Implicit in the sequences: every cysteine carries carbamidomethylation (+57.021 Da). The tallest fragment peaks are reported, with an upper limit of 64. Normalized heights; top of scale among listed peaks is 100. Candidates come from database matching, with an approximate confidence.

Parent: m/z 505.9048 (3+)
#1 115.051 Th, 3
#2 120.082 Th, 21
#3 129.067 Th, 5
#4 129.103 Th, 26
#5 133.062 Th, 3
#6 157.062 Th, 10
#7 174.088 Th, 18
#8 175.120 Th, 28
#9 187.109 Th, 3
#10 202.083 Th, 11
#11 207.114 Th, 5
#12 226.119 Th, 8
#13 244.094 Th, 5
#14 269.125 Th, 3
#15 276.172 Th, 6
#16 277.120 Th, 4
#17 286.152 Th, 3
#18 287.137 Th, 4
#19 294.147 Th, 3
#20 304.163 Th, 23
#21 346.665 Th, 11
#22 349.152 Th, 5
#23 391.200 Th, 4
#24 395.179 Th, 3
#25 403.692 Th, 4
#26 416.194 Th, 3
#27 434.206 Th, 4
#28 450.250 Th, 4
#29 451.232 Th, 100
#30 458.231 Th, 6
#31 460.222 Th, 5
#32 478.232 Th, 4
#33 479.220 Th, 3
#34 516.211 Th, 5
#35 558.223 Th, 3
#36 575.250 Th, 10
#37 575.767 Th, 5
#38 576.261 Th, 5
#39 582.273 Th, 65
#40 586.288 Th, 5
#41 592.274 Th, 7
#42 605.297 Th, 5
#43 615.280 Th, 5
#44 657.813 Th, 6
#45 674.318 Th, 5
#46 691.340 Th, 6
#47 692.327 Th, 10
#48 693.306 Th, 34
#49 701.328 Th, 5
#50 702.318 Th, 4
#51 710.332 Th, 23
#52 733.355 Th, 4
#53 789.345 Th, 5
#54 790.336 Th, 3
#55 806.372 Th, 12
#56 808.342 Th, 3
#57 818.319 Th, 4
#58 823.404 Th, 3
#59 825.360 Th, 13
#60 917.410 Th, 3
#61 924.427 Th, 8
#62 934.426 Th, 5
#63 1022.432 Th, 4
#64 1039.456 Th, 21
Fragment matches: 120.08: Imm-F; 174.09: a2; 175.12: y1; 202.08: b2; 226.12: y3²⁺; 244.09: internal DQ; 276.17: internal FK; 277.12: internal FQ(deam); 286.15: y2-H2O; 287.14: y2-NH3; 304.16: y2; 349.15: b3; 391.20: internal FKD; 395.18: b7-NH3²⁺; 403.69: b7²⁺; 434.21: y3-NH3; 451.23: y3; 460.22: b4-NH3; 478.23: internal SFKD; 575.25: b5-NH3; 575.77: y9-NH3²⁺; 582.27: y4; 592.27: b5; 657.81: y10²⁺; 674.32: b6-NH3; 691.34: b6; 692.33: y11-H2O²⁺; 693.31: y5-NH3; 701.33: y11²⁺; 710.33: y5; 789.35: b7-NH3; 806.37: b7; 825.36: y6; 917.41: b8-NH3; 924.43: y7; 934.43: b8; 1022.43: y8-NH3; 1039.46: y8
Peptide: NSFKDVDQMFQ(deam)R - 0.99
Elemental formula: C65H98N18O22S | Calculated monoisotopic mass: 1514.6824 Da | Precursor mass error: +6.7 ppm | Intensity explained: 78% | Source protein: Guanylate-binding protein 2 (GBP2, P32456) | Position in protein: 369-380 | Measured neutral mass: 1514.693 Da | Order not shown by the fragments: none

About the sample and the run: The sample was taken from Homo sapiens. Protease for the digest: trypsin. Precursor fragmentation: HCD.